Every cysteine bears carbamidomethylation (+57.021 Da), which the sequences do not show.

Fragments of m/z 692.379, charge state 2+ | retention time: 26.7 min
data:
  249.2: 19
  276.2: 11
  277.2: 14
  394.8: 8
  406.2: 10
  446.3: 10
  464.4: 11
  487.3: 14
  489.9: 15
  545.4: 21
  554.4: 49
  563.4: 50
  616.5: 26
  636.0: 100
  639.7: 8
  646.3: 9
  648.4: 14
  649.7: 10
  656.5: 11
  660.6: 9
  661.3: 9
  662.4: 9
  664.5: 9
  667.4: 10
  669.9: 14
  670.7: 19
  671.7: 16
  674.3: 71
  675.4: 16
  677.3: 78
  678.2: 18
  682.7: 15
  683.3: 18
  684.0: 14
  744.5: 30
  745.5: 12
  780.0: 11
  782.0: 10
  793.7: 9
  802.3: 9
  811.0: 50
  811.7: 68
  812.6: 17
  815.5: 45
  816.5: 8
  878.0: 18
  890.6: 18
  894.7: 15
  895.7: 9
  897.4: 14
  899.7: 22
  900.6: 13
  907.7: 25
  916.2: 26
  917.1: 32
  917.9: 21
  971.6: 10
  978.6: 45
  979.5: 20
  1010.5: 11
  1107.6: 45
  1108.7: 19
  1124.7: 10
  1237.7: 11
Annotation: [(487.3, "y4"), (616.5, "y5"), (744.5, "y6"), (815.5, "y7"), (978.6, "y8"), (489.9, "y8(2+)"), (1107.6, "y9"), (554.4, "y9(2+)"), (636.0, "y10(2+)"), (277.2, "b2"), (406.2, "b3"), (897.4, "b7"), (1010.5, "b8"), (1124.7, "b9"), (1237.7, "b10"), (249.2, "a2"), (683.3, "precursor-H2O(2+)"), (745.5, "y6 iso1"), (816.5, "y7 iso1"), (979.5, "y8 iso1"), (1108.7, "y9 iso1")]
Potential peptides:
1. IYEYAKELNLK (0.99)
PTMs: none
Chemical formula: C65H102N14O19
Bond coverage: 10 of 10
From protein: Translation initiation factor IF-2 (infB, P65133)
Observed mass: 1382.743 Da
Order not shown by the fragments: none

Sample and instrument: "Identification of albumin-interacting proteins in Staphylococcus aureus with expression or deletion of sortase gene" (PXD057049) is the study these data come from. Sample origin: Staphylococcus aureus. Conditions of this sample: genotype: wild type; treatment: albumin bait; extract: albumin pull-down. The protein sample was treated with trypsin for digestion. Peptides were fragmented with CID and the spectra were recorded on LTQ Orbitrap Elite. MS2 resolution: low (0.5 m/z tolerance).